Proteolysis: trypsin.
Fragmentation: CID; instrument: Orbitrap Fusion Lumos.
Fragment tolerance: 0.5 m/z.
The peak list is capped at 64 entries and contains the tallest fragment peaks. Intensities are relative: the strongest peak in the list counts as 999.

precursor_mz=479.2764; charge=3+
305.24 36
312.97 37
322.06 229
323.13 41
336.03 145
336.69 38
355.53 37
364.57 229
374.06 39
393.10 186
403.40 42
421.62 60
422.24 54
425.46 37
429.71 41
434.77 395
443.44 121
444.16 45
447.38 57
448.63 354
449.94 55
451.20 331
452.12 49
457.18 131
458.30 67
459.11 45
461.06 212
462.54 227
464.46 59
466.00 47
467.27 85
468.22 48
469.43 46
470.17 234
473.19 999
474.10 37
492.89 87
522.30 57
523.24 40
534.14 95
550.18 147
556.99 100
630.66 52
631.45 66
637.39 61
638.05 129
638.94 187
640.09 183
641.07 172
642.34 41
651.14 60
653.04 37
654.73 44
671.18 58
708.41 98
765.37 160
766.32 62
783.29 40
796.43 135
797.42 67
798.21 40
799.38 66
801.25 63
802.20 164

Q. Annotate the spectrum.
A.
y1 +K(tmtpro)	451.20
y2 +V	550.18
y4 +GT	708.41
y5 +G	765.37
b2 +(tmtpro)-ND	534.14
b3 +H	671.18
b3++	336.03
b4++ +G	364.57
b5++ +G	393.10
b6-H2O++	434.77
precursor-H2O+++	473.19
y1 M+1	452.12
y5 M+1	766.32

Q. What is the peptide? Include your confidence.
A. (tmtpro)-NDHGGTVK(tmtpro), very high, 98%

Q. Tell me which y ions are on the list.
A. y1, y2, y4 and y5.

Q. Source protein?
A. Paired amphipathic helix protein Sin3a (SIN3A, Q96ST3), residues 402 to 409.

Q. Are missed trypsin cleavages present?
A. Missed sites: 0.

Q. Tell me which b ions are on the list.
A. b2, b3, b4 and b5.